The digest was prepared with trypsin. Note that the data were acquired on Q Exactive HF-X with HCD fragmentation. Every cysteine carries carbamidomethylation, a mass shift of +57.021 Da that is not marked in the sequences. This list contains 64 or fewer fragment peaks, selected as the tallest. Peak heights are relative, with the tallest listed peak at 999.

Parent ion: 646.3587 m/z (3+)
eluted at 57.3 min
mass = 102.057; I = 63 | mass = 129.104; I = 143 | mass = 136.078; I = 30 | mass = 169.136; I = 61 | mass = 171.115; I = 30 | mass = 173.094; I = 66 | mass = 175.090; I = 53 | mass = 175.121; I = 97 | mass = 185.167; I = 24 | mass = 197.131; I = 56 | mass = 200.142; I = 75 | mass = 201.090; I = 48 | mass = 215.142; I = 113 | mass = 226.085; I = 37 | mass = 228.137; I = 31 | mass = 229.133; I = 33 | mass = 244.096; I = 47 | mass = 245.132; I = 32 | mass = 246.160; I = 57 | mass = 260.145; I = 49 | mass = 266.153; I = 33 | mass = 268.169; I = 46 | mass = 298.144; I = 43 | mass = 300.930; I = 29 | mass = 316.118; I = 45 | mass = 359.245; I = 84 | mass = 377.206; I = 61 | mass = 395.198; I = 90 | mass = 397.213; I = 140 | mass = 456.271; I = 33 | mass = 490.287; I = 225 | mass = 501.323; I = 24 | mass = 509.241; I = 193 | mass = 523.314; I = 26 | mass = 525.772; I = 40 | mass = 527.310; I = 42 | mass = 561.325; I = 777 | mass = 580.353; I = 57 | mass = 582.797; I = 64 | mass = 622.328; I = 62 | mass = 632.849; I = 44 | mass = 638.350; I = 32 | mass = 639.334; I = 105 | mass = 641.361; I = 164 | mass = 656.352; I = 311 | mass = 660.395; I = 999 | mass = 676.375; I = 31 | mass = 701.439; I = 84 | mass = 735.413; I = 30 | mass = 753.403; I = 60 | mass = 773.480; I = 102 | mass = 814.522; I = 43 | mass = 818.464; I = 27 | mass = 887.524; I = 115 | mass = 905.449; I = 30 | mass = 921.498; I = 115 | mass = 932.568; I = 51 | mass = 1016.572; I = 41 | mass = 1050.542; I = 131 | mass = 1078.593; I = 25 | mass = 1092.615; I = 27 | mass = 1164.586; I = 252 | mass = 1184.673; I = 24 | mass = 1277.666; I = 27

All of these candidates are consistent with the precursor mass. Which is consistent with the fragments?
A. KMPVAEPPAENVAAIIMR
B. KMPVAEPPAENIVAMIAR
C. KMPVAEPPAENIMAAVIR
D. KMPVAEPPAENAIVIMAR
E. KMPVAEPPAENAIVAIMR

B (KMPVAEPPAENIVAMIAR). Matches among the b and y ions: 16 for A, 23 for B, 19 for C, 18 for D and 17 for E.

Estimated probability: 99%
Peak identities: 102.057 imm E, 169.136 int(PV-CO), 171.115 int(VA), 173.094 int(AE-CO), 175.121 y(1)+, 197.131 int(PV), 200.142 int(NI-CO), 201.090 int(AE), 226.085 int(EN-H2O), 228.137 int(NI), 229.133 y(2)-NH3+, 244.096 int(EN), 246.160 y(2)+, 260.145 b(2)+, 266.153 int(PPA), 268.169 int(PVA), 298.144 int(AEP), 359.245 y(3)+, 377.206 b(7)++, 395.198 int(AEPP), 397.213 int(PVAE), 456.271 b(4)+, 490.287 y(4)+, 509.241 int(PPAEN), 525.772 b(10)++, 527.310 b(5)+, 561.325 y(5)+, 582.797 b(11)++, 622.328 int(PPAENI), 632.849 y(12)-NH3++, 639.334 b(12)++, 641.361 y(12)++, 656.352 b(6)+, 660.395 y(6)+, 753.403 b(7)+, 773.480 y(7)+, 887.524 y(8)+, 921.498 b(9)+, 1016.572 y(9)+, 1050.542 b(10)+, 1164.586 b(11)+, 1277.666 b(12)+